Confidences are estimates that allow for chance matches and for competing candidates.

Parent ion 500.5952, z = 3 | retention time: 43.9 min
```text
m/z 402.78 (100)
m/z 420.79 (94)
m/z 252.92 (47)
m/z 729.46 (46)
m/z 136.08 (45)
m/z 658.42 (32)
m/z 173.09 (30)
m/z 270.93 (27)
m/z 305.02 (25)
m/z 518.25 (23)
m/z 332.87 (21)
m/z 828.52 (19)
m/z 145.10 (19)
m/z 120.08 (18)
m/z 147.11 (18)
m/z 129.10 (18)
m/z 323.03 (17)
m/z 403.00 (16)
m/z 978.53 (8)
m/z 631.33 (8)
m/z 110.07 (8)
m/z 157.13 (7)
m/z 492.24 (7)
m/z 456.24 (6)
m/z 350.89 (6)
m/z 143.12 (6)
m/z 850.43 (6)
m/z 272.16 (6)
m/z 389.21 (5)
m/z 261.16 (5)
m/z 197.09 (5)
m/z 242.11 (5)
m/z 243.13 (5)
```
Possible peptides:
1) VNELVENALEQNK | 90%
Mass error: +0.7 ppm; Backbone bonds with an ion: 6 of 12; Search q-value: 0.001; Taxon: Saccharomyces cerevisiae; Observed mass: 1498.764 Da
What each peak is: 129.10 [y1-H2O], 147.11 [y1], 197.09 [b2-NH3], 261.16 [y2], 389.21 [y3], 456.24 [b4], 518.25 [y4], 631.33 [y5]

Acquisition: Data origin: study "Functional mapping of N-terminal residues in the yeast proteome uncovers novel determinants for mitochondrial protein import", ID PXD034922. The material is from Saccharomyces cerevisiae. Proteolytic enzyme: trypsin. Instrument: Q Exactive (fragmentation by HCD).